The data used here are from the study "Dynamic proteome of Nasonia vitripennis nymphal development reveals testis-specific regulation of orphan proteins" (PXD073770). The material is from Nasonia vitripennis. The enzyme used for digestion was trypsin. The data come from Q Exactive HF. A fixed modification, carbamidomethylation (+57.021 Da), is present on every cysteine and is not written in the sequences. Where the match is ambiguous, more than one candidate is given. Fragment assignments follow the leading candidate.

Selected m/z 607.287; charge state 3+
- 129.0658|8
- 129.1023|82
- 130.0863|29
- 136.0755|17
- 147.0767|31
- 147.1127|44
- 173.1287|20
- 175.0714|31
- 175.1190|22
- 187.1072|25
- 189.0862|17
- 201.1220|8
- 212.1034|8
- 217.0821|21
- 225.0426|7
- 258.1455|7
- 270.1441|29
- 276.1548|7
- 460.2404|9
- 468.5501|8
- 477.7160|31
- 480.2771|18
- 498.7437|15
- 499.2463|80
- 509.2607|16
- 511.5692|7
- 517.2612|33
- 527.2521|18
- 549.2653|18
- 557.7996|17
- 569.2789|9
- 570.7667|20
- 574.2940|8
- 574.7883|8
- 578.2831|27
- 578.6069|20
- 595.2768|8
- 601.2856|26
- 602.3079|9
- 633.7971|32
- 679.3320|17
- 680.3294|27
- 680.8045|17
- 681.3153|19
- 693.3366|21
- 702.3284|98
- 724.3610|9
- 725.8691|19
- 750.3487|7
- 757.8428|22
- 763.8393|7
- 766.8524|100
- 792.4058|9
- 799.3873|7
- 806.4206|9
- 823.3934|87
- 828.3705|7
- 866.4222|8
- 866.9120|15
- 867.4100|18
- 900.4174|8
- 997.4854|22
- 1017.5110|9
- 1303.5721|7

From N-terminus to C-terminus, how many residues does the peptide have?
The peptide has 16 residues.

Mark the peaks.
- y1 +K, 147.1127
- y2 +E, 276.1548
- y4 +PS, 460.2404
- y5 +G, 517.2612
- y6 +Y, 680.3294
- y8 +VS, 866.4222
- y10(2+) +RD, 569.2789
- y11(2+) +E, 633.7971
- y12(2+) +H, 702.3284
- y13(2+) +E, 766.8524
- y13(3+), 511.5692
- y14(2+) +I, 823.3934
- y14(3+), 549.2653
- y15(2+) +S, 866.9120
- b2 +SS, 175.0714
- b8(2+), 477.7160
- b9(2+) +V, 527.2521
- b10(2+) +S, 570.7667
- b12(2+) +YG, 680.8045
- y1-H2O, 129.1023
- y1-NH3, 130.0863
- y2-H2O, 258.1455
- y5-H2O, 499.2463
- y13-H2O(2+), 757.8428
- b3-H2O, 270.1441
- b14-H2O(2+), 763.8393
- b15-H2O(2+), 828.3705
- a2, 147.0767
- precursor-H2O(3+), 601.2856
- int. SI-CO, 173.1287
- int. VS, 187.1072
- int. SE-CO, 189.0862
- int. SI, 201.1220
- int. SE, 217.0821
- imm. Y, 136.0755
- y15(2+) M+1, 867.4100

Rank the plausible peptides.
SSIEHERDVSYGPSEK
Probability: 99%